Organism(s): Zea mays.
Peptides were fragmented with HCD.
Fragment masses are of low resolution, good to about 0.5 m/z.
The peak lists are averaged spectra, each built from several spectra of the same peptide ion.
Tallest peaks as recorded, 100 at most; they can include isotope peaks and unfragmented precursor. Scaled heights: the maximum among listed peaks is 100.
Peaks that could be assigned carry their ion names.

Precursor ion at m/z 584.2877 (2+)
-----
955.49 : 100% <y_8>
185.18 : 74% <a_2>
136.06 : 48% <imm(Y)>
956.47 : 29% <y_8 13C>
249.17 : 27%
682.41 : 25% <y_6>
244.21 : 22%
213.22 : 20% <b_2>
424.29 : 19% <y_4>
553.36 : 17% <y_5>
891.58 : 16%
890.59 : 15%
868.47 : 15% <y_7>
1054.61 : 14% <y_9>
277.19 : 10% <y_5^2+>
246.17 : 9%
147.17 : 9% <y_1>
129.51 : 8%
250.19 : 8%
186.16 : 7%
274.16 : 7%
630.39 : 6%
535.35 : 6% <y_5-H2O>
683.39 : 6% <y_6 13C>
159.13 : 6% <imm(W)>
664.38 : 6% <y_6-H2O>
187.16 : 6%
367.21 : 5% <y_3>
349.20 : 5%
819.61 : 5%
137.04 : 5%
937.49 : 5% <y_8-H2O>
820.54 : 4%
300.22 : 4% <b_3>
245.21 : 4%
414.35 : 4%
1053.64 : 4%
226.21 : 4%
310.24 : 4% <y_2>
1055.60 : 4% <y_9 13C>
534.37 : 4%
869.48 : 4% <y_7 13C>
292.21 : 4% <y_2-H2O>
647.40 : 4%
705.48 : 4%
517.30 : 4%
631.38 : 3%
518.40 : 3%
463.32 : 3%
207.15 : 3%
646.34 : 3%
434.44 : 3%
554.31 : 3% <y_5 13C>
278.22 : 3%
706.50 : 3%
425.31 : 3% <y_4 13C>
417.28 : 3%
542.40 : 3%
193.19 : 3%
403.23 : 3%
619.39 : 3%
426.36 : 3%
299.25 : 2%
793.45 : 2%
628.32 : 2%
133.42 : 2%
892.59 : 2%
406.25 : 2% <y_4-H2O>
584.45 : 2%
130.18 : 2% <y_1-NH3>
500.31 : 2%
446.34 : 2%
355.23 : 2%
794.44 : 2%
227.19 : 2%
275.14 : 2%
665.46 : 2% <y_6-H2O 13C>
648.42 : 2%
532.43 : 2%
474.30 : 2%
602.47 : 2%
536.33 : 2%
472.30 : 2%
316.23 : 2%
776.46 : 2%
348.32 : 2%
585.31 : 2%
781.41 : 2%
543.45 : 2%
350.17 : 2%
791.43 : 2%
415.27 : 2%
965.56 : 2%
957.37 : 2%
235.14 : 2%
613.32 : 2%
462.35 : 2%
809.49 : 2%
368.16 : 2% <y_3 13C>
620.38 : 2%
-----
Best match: LVSWEEGGYK
Conf.: 99%
PTMs: none; Share of listed intensity explained: 61%; Bonds covered: 9 of 9; Stretches of unproven order: none